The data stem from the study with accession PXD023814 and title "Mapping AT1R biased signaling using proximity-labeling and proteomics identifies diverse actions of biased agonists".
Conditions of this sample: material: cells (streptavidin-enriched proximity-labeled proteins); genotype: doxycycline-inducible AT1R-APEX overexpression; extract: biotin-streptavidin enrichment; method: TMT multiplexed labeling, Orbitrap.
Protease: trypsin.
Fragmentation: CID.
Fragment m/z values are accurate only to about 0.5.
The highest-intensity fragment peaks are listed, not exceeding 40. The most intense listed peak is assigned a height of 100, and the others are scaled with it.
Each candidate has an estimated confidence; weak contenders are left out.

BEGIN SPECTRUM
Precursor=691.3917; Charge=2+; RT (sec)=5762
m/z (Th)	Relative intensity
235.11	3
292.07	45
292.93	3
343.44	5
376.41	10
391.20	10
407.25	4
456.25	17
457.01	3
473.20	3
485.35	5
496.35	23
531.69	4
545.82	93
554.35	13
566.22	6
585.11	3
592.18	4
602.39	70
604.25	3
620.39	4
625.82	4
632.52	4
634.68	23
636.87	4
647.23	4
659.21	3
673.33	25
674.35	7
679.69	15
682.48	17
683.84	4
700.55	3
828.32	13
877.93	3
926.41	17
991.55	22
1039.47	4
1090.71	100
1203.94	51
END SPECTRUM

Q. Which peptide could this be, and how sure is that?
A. (tmt)-ILPFQYVLC(cam) (confidence 0.99)

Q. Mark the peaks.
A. y2 (292.07), b1 (343.44), y3 (391.20), b2 (456.25), y4 (554.35), b4 (700.55), b5 (828.32), y7 (926.41), b6 (991.55), y8 (1039.47), b7 (1090.71), b8 (1203.94)

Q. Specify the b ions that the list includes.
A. b1, b2, b4, b5, b6, b7 and b8.

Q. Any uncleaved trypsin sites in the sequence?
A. Zero.

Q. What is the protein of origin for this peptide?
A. Alpha-globin transcription factor CP2 (TFCP2, Q12800), residues 64 to 72.

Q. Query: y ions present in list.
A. y2, y3, y4, y7 and y8.